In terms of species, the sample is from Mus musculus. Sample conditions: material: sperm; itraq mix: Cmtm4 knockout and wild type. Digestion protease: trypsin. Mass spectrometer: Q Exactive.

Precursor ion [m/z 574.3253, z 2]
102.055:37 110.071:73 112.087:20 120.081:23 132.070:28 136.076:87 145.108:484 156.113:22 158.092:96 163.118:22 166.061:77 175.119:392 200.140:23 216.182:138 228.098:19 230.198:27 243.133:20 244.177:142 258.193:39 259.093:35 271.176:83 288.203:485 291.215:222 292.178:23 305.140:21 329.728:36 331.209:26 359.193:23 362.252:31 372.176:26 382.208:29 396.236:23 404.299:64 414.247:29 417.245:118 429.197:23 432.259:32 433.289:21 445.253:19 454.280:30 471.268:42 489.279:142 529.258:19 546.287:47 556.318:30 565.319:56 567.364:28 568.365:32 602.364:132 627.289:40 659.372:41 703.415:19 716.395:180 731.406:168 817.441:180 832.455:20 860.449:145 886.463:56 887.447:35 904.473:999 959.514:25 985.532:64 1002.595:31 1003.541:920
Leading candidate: (+144.10)-VSTGLEELR (0.99)
PTMs: an iTRAQ 4-plex tag on the N-terminus | Chemical formula: C46[13C]3H86N13[15N]O17 | Calculated mass: 1146.6366 Da | Precursor error: -0.5 ppm | Explained intensity: 68% | Cleavages seen: 8 of 8 | Protein match: Testis-specific serine kinase substrate (Tsks, O54887) | Location: 316-324 | Measured neutral mass: 1146.636 Da | Stretches of unproven order: none
Fragment matches:
102.055 37 E immonium
110.071 73 unassigned
112.087 20 R-NH3 immonium
120.081 23 unassigned
132.070 28 unassigned
136.076 87 unassigned
145.108 484 whole tag
156.113 22 unassigned
158.092 96 y1-NH3
163.118 22 unassigned
166.061 77 unassigned
175.119 392 y1
200.140 23 unassigned
216.182 138 a1
228.098 19 unassigned
230.198 27 unassigned
243.133 20 internal LE
244.177 142 b1
258.193 39 unassigned
259.093 35 internal EE
271.176 83 y2-NH3
288.203 485 y2
291.215 222 unassigned
292.178 23 unassigned
305.140 21 unassigned
329.728 36 unassigned
331.209 26 b2
359.193 23 internal STGL
362.252 31 unassigned
372.176 26 internal LEE
382.208 29 unassigned
396.236 23 unassigned
404.299 64 unassigned
414.247 29 b3-H2O
417.245 118 y3
429.197 23 internal GLEE
432.259 32 b3
433.289 21 unassigned
445.253 19 unassigned
454.280 30 unassigned
471.268 42 b4-H2O
489.279 142 b4
529.258 19 y4-NH3
546.287 47 y4
556.318 30 unassigned
565.319 56 precursor-H2O(2+)
567.364 28 unassigned
568.365 32 unassigned
602.364 132 b5
627.289 40 unassigned
659.372 41 y5
703.415 19 a6
716.395 180 y6
731.406 168 b6
817.441 180 y7
832.455 20 a7
860.449 145 b7
886.463 56 y8-H2O
887.447 35 y8-NH3
904.473 999 y8
959.514 25 unassigned
985.532 64 unassigned
1002.595 31 unassigned
1003.541 920 unassigned